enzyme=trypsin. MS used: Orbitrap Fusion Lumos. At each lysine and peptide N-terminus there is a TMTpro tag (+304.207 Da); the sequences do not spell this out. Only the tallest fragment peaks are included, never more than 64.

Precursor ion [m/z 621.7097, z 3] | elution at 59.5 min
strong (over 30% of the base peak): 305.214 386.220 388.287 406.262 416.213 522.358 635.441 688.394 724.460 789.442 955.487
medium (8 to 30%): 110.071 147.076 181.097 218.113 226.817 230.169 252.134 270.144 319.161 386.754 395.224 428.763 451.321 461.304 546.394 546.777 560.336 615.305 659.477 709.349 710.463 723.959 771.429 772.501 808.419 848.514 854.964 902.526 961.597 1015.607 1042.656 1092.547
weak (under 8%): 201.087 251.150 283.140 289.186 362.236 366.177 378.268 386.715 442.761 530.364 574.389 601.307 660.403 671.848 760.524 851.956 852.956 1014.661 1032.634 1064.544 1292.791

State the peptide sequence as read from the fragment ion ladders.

Converting the precursor at m/z 621.7097 (3+) to neutral mass gives 1862.107 Da.

y ions, from the C-terminus, starting at water plus a proton (19.018):
y1 147.076: +128.058 = Q
y2 218.113: +71.037 = A
y3 319.161: +101.048 = T
y4 416.213: +97.052 = P
y5 848.514: +432.301 = K(+304.21)
y6 961.597: +113.083 = L/I
MH+ - last y ion: 901.52 = a gap, not read here

b ladder, starting at 1.007 for a proton, read from the N-terminus:
b1 406.262: +405.255 = T with the terminal +304.21
b3 560.336: +154.074 = possibly G + P
b4 688.394: +128.058 = Q
b5 789.442: +101.048 = T
b6 902.526: +113.084 = L/I
b7 1015.607: +113.081 = L/I

Combined: T<gap 154.074>QTLLKPTAQ. These steps give only the mass of each gap. I and L are not distinguished.

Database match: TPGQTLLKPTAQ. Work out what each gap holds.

Gap 154.074 -> PG (154.074)
Total: 1862.112 Da calculated, 1862.107 Da from the precursor.

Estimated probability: 99%
Ions assigned: y4 (416.21), b8 2+ (724.46), b1 (406.26), cleaved tag (305.21), b4 (688.39), b5 (789.44), y2 (218.11), internal PTA-H2O (252.13), internal LK (546.39), b5-H2O (771.43), y5 (848.51), b3 (560.34), b6 (902.53), y1 (147.08), internal PTA (270.14), b7 (1015.61), y6 (961.60), internal LLK (659.48), y3 (319.16), internal TLLK (760.52), a1 (378.27), internal PGQ (283.14), a4 (660.40), internal KP (530.36), y2-NH3 (201.09)